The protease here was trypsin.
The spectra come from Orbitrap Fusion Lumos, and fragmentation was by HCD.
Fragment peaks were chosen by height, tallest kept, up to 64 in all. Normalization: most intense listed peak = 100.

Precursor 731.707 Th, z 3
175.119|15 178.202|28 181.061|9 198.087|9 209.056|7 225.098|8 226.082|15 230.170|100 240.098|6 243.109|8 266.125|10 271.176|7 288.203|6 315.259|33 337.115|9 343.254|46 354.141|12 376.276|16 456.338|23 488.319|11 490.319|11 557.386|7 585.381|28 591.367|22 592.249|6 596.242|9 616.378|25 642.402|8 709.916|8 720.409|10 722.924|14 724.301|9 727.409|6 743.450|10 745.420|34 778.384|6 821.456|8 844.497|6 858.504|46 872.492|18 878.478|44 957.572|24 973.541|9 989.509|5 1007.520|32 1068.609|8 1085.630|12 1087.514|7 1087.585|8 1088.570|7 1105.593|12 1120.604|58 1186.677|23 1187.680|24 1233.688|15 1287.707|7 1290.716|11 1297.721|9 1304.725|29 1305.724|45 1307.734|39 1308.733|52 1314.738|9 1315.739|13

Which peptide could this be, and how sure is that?
QNQQDQHQTQVLEQSILR 99%

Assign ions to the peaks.
y1 175.119, b2-H2O 225.098, b2-NH3 226.082, b2 243.109, y2-NH3 271.176, y2 288.203, b3-NH3 354.141, y4 488.319, b5-H2O 596.242, y5 616.378, b6-H2O 724.301, y6-H2O 727.409, y6 745.420, y7 858.504, y8 957.572, y9-NH3 1068.609, y9 1085.630, y10 1186.677, y10 isotope 1187.680, y11-NH3 1297.721, y11 1314.738, y11 isotope 1315.739

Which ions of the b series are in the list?
b2.

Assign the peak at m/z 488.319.
The ion y4 accounts for m/z 488.319: the last 4 residues (SILR), charge 1+.

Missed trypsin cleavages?
Zero.

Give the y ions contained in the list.
y1, y2, y4, y5, y6, y7, y8, y9, y10 and y11.